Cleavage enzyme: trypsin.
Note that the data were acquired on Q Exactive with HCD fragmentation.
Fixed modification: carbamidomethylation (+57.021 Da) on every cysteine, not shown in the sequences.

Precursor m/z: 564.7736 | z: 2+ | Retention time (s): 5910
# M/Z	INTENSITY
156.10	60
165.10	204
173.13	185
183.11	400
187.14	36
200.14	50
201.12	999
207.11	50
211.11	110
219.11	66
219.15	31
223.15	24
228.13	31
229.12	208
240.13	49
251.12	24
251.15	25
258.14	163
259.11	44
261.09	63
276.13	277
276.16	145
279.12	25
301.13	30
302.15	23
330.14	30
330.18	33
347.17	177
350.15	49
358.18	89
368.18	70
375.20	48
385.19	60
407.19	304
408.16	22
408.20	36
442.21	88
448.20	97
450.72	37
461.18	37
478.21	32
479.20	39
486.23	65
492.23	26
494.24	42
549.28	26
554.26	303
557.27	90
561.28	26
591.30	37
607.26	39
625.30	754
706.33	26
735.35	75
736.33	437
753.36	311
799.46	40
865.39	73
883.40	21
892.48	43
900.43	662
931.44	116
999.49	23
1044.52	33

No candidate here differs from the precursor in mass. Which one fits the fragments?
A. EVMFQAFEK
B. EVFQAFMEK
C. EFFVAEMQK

It's B: EVFQAFMEK. b and y ions matched to peaks: 6 for A, 9 for B and 1 for C.

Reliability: high
Interpreted peaks: 201.12 = a2; 211.11 = b2-H2O; 219.11 = internal-AF; 229.12 = b2; 251.12 = internal-FM-CO; 258.14 = y2-H2O; 261.09 = internal-ME; 276.13 = internal-FQ; 276.16 = y2; 279.12 = internal-FM; 347.17 = internal-FQA; 350.15 = internal-AFM; 358.18 = b3-H2O; 368.18 = y6-H2O^2+; 375.20 = internal-VFQ; 407.19 = y3; 408.16 = internal-FME; 442.21 = y7-NH3^2+; 450.72 = y7^2+; 478.21 = internal-QAFM; 479.20 = internal-AFME; 486.23 = b4-H2O; 494.24 = internal-FQAF; 554.26 = y4; 557.27 = b5-H2O; 625.30 = y5; 735.35 = y6-H2O; 736.33 = y6-NH3; 753.36 = y6; 883.40 = y7-NH3; 900.43 = y7; 999.49 = y8